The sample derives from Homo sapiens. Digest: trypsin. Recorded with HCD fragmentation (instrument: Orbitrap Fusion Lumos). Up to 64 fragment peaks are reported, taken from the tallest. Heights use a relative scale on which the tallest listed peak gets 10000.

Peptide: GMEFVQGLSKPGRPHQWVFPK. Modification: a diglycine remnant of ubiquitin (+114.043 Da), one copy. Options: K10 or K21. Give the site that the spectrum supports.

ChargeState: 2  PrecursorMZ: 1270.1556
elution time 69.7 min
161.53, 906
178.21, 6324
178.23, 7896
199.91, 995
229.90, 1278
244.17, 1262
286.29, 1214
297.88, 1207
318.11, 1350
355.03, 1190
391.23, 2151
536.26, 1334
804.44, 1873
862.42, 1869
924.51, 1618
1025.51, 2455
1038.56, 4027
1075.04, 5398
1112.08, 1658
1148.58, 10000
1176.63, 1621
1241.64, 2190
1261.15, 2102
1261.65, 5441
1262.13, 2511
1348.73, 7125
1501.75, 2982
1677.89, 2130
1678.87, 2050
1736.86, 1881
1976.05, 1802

Looking at b18++ at 1075.04, b19++ at 1148.58 and y11 at 1348.73, the match is with K10, not with K21. Result: site K10, GMEFVQGLSK(+114.04)PGRPHQWVFPK.

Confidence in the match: 0.99
Fragment matches: 244.17 = y2 | 318.11 = b3 | 391.23 = y3 | 804.44 = y6 | 862.42 = b8 | 924.51 = y15++ | 1025.51 = b17++ | 1038.56 = y8 | 1075.04 = b18++ | 1148.58 = b19++ | 1241.64 = y20++ | 1261.15 = precursor-H2O++ | 1261.65 = precursor-NH3++ | 1348.73 = y11 | 1501.75 = b13 | 1677.89 = y13 | 1976.05 = y16